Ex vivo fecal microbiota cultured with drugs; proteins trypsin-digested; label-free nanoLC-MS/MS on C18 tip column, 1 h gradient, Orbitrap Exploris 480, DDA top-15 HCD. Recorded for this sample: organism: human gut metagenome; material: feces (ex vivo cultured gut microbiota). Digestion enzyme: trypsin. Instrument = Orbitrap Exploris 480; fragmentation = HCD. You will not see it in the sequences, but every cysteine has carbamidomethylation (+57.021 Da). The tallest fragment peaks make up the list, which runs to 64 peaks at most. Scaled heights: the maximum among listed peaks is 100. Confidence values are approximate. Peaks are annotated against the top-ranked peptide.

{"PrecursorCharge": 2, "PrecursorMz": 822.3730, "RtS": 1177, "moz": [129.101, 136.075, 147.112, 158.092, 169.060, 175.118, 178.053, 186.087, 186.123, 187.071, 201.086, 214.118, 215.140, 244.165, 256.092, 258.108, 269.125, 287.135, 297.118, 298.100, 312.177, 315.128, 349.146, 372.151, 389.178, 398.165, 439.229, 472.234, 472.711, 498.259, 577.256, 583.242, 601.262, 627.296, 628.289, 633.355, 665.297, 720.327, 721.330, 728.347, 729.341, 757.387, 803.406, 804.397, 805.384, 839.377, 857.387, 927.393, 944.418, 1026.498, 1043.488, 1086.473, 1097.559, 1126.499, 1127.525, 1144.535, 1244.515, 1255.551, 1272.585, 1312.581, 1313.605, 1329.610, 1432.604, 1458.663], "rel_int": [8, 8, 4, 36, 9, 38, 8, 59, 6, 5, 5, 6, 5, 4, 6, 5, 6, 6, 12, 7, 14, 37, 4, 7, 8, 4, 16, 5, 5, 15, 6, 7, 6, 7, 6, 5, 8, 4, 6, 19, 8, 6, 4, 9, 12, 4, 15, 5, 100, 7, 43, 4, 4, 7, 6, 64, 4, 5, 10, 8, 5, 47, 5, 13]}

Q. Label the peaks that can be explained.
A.
175.118  y1+ +R
312.177  y2+ +H
498.259  y3+ +W
627.296  y4+ +E
728.347  y5+ +T
857.387  y6+ +E
944.418  y7+ +S
472.711  y7++
1043.488  y8+ +V
1144.535  y9+ +T
1272.585  y10+ +Q
1329.610  y11+ +G
1458.663  y12+ +E
186.087  b2+ +NA
315.128  b3+ +E
372.151  b4+ +G
601.262  b6+ +QT
839.377  y6-H2O+
927.393  y7-NH3+
1255.551  y10-NH3+
628.289  y10-NH3++
1312.581  y11-NH3+
169.060  b2-NH3+
297.118  b3-H2O+
298.100  b3-NH3+
583.242  b6-H2O+
158.092  a2+
287.135  a3+
187.071  internal-EG
201.086  internal-AE
258.108  internal-AEG

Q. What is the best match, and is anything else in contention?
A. NAEGQTVSETEWHR
Est. probability: 99%

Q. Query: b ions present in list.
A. b2, b3, b4 and b6.

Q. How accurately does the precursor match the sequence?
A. Calc. m/z 822.3741, error -1.3 ppm.

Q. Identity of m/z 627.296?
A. Peak m/z 627.296 -> y4+: the last 4 residues (EWHR), charge 1+.

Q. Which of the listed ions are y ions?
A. y1, y2, y3, y4, y5, y6, y7, y8, y9, y10, y11 and y12.